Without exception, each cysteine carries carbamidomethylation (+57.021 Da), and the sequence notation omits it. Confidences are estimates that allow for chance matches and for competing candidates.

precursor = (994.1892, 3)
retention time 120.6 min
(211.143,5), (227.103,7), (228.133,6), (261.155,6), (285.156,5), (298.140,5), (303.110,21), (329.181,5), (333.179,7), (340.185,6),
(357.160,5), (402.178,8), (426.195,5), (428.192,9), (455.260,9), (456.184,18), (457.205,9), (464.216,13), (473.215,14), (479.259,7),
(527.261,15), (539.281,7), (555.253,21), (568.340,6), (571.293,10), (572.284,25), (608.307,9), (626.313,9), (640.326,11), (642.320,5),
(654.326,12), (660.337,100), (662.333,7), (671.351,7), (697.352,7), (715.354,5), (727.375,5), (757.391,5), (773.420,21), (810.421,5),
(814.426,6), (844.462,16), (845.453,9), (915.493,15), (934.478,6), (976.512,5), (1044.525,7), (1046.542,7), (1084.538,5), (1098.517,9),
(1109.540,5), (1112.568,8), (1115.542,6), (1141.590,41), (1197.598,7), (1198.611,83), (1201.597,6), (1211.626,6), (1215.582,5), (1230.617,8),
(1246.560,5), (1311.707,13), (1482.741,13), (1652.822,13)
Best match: GNMVAVVTDGTAVLGLGNIGPEAALPVMEGK, secure, 99%
Molecular formula: C129H218N34O42S2; Calculated mass: 2979.5409 Da; Precursor mass error: +1.6 ppm; Intensity explained: 70%; Bond coverage: 17 of 30; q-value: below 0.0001; Source protein: NADP-dependent malic enzyme (Conversion of malate into pyruvate) (BATR1942_12395, A0ABN3ZC88); Position in protein: 61-91; Protein's organism: Bacillus atrophaeus; Precursor neutral mass: 2979.546 Da; Stretches of unproven order: G1-M3, T8-V13, L14-L16, G17-N18, P26-V27, E29-K31
Ions assigned:
(211.143,5) internal-LP, (227.103,7) internal-PE, (228.133,6) internal-NI, (261.155,6) ?, (285.156,5) internal-LGN, (298.140,5) internal-PEA, (303.110,21) b3, (329.181,5) internal-GTAV, (333.179,7) y3, (340.185,6) ?,
(357.160,5) ?, (402.178,8) b4, (426.195,5) ?, (428.192,9) ?, (455.260,9) ?, (456.184,18) b5-17, (457.205,9) ?, (464.216,13) y4, (473.215,14) b5, (479.259,7) ?,
(527.261,15) ?, (539.281,7) ?, (555.253,21) b6-17, (568.340,6) ?, (571.293,10) y11^2, (572.284,25) b6, (608.307,9) ?, (626.313,9) ?, (640.326,11) ?, (642.320,5) y6-18,
(654.326,12) b7-17, (660.337,100) y6, (662.333,7) ?, (671.351,7) b7, (697.352,7) ?, (715.354,5) ?, (727.375,5) ?, (757.391,5) ?, (773.420,21) y7, (810.421,5) ?,
(814.426,6) ?, (844.462,16) y8, (845.453,9) ?, (915.493,15) y9, (934.478,6) ?, (976.512,5) ?, (1044.525,7) y10, (1046.542,7) ?, (1084.538,5) ?, (1098.517,9) b12-18,
(1109.540,5) ?, (1112.568,8) ?, (1115.542,6) ?, (1141.590,41) y11, (1197.598,7) b13-18, (1198.611,83) y12, (1201.597,6) ?, (1211.626,6) ?, (1215.582,5) b13, (1230.617,8) ?,
(1246.560,5) ?, (1311.707,13) y13, (1482.741,13) y15, (1652.822,13) b18-17

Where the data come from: The sample analysed here came from Bacillus atrophaeus ATCC 9372. The sample: strain: ATCC 9372; material: spores; extract: SDS-PAGE single band, trypsin digest. Cleaved with trypsin. Analysis was carried out on Q Exactive HF.